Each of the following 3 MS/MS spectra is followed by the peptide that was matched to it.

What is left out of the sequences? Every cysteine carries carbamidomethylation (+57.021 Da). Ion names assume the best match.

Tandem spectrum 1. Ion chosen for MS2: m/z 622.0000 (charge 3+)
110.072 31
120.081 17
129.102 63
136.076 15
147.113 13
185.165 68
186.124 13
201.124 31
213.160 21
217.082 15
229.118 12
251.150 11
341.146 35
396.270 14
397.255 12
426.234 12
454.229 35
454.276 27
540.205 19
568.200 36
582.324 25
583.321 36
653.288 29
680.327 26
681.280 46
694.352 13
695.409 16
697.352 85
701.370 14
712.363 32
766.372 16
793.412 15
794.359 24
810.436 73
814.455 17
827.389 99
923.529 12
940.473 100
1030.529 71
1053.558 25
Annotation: 110.072 (Imm-H) | 129.102 (y1-H2O) | 147.113 (y1) | 201.124 (a2) | 229.118 (b2) | 251.150 (int. HI) | 341.146 (int. PEN) | 397.255 (y3) | 454.229 (int. PENI) | 454.276 (y4) | 583.321 (y5) | 680.327 (b6-NH3) | 694.352 (y6-H2O) | 697.352 (b6) | 712.363 (y6) | 793.412 (b7-NH3) | 810.436 (b7) | 827.389 (y7) | 940.473 (y8) | 1053.558 (y9)
Sequence: DLKPENILLDEEGHIK with an M+1 precursor, probability 0.90

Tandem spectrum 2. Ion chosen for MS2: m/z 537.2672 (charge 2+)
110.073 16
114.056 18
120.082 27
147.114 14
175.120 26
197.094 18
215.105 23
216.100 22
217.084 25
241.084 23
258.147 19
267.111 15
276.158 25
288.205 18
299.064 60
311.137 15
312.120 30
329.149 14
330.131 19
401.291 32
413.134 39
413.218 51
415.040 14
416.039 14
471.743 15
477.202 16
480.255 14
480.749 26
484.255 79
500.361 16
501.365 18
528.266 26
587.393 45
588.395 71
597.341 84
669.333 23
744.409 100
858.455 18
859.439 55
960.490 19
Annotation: 110.073 (Imm-H) | 120.082 (Imm-F) | 147.114 (y1) | 216.100 (b2) | 258.147 (y2-H2O) | 267.111 (int. HE) | 276.158 (y2) | 413.218 (y3) | 471.743 (y8-NH3++) | 480.255 (y8++) | 484.255 (y4) | 528.266 (p-H2O++) | 597.341 (y5) | 744.409 (y6) | 858.455 (y7)
Sequence: [Carbamyl]-ATNFLAHEK, probability 0.90

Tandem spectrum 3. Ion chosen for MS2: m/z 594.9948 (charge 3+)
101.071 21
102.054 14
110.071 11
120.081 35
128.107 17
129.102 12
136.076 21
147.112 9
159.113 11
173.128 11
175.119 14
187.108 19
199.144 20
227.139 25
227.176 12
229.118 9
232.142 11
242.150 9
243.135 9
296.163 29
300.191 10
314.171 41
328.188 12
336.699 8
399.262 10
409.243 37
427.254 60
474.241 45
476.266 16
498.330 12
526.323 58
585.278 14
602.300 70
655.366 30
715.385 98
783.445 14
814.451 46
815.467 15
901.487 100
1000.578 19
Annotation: 101.071 (Imm-Q) | 102.054 (Imm-E) | 128.107 (a1) | 159.113 (int. VS-CO) | 175.119 (y1) | 187.108 (int. VS) | 199.144 (a2) | 227.139 (b2) | 229.118 (int. VE) | 232.142 (y2) | 242.150 (int. LQ) | 296.163 (b3-H2O) | 300.191 (int. SIV) | 314.171 (b3) | 399.262 (a4) | 409.243 (b4-H2O) | 427.254 (b4) | 474.241 (y4) | 498.330 (a5) | 526.323 (b5) | 585.278 (y5-NH3) | 602.300 (y5) | 655.366 (b6) | 715.385 (y6) | 814.451 (y7) | 901.487 (y8)
Sequence: [Acetyl]-LASIVEQVSVLQNQGR, probability 0.99

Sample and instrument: Organism of origin: Homo sapiens. Digested with trypsin. The technique used to fragment the peptides was HCD.